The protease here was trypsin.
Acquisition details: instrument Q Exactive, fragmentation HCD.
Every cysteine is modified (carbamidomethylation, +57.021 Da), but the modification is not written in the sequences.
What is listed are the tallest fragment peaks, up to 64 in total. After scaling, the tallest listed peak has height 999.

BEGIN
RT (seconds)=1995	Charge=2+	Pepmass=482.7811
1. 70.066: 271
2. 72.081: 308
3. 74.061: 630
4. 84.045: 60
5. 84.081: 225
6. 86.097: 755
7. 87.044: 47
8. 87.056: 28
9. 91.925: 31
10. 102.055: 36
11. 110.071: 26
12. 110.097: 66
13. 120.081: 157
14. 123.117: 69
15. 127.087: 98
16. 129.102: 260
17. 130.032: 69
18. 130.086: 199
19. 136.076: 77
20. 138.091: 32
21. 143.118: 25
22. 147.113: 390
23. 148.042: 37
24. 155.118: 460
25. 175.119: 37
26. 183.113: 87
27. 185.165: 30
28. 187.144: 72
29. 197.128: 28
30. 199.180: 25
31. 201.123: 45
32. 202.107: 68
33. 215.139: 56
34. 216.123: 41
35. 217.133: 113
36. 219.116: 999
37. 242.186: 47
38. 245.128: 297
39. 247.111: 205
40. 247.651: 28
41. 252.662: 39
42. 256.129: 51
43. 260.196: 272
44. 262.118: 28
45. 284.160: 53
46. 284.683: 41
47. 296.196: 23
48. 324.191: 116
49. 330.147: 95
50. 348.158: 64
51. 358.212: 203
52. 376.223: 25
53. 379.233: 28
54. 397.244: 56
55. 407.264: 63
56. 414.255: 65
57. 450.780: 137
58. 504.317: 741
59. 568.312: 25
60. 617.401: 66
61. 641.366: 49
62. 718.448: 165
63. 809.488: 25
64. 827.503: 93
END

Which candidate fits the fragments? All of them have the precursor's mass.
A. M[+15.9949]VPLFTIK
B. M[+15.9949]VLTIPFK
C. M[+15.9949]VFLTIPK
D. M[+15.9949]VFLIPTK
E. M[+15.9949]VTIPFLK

The answer is M[+15.9949]VTIPFLK, option E.

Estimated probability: 0.99
Fragment matches: 70.066: Imm-P; 72.081: Imm-V; 74.061: Imm-T; 84.081: Imm-K-NH3; 86.097: Imm-L/I; 120.081: Imm-F; 129.102: y1-H2O; 130.086: y1-NH3; 147.113: y1; 183.113: b2-CH4SO; 187.144: int(TI-CO); 197.128: int(TI-H2O); 201.123: int(VT); 215.139: int(TI); 217.133: int(PF-CO); 219.116: a2; 242.186: y2-H2O; 245.128: int(PF); 247.111: b2; 252.662: y4²⁺; 260.196: y2; 284.160: b3-CH4SO; 330.147: b3-H2O; 348.158: b3; 358.212: int(IPF); 397.244: b4-CH4SO; 407.264: y3; 450.780: parent-CH4SO²⁺; 504.317: y4; 617.401: y5; 641.366: b6-CH4SO; 718.448: y6